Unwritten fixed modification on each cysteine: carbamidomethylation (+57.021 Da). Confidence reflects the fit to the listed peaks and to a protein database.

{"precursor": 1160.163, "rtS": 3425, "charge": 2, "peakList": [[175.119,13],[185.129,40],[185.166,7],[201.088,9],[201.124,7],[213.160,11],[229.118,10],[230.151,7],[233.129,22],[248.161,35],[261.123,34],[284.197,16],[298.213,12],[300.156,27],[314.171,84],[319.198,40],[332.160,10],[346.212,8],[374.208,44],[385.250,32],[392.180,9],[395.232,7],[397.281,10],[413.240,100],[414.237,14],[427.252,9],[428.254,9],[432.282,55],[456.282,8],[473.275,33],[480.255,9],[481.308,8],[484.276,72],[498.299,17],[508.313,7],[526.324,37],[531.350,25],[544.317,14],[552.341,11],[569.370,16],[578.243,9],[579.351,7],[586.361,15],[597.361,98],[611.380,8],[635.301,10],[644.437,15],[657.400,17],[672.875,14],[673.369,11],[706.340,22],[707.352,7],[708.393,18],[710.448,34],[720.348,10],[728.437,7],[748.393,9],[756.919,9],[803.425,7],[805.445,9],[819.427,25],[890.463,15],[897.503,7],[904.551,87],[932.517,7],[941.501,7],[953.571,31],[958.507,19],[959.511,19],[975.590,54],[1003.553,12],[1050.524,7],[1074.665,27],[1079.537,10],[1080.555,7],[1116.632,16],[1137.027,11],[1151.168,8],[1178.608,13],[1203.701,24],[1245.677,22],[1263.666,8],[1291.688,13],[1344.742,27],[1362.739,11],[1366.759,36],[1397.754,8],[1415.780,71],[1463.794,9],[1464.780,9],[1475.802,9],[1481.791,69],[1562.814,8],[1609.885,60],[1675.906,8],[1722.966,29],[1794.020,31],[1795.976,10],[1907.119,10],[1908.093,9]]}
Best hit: IAEVIALKDYEVAPYLVLATK 99%
Molecular formula: C110H179N23O31; Calculated mass: 2318.3137 Da; Intensity explained: 73%; From protein: DNA gyrase subunit A (gyrA, Q0RUP1); Organism: Frankia alni; Measured neutral mass: 2318.311 Da
Peak assignments: 413.240 [b4]; 597.361 [b6]; 904.551 [y8]; 314.171 [b3]; 1415.780 [b13]; 1481.791 [y13]; 1609.885 [y14]; 432.282 [y4]; 975.590 [y9]; 374.208 [internal PYL]; 185.129 [b2]; 319.198 [y3]; 526.324 [b5]; 1366.759 [y12]; 248.161 [y2]; 261.123 [internal PY]; 710.448 [b7]; 473.275 [internal PYLV]; 1794.020 [y16]; 953.571 [b9]; 1722.966 [y15]; 1344.742 [b12]; 300.156 [internal AEV]; 1074.665 [y10]; 531.350 [y5]; 1203.701 [y11]; 1245.677 [b11]; 233.129 [internal PY-CO]; 708.393 [b13++]; 657.400 [internal PYLVLA]; 284.197 [internal VIA]; 569.370 [a6]; 1116.632 [b10]; 586.361 [internal PYLVL]; 644.437 [y6]; 672.875 [b12++]; 298.213 [internal IAL]; 213.160 [internal VI]; 397.281 [internal VIAL]; 229.118 [internal EV]; 332.160 [internal APY]; 428.254 [internal ALKD]; 805.445 [y14++]; 201.088 [internal AE]; 392.180 [internal YEV]; 756.919 [b14++]; 1675.906 [b15]; 1151.168 [prec-H2O++]; 230.151 [y2-H2O]; 201.124 [internal EV-CO]; 508.313 [b5-H2O]; 185.166 [internal VI-CO]; 579.351 [b6-H2O]; 897.503 [y16++]; 395.232 [b4-H2O]

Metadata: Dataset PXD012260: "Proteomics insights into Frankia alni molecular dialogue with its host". Sample species: Frankia alni ACN14a. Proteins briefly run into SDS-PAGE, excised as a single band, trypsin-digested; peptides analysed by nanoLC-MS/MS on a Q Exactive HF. Protease: trypsin.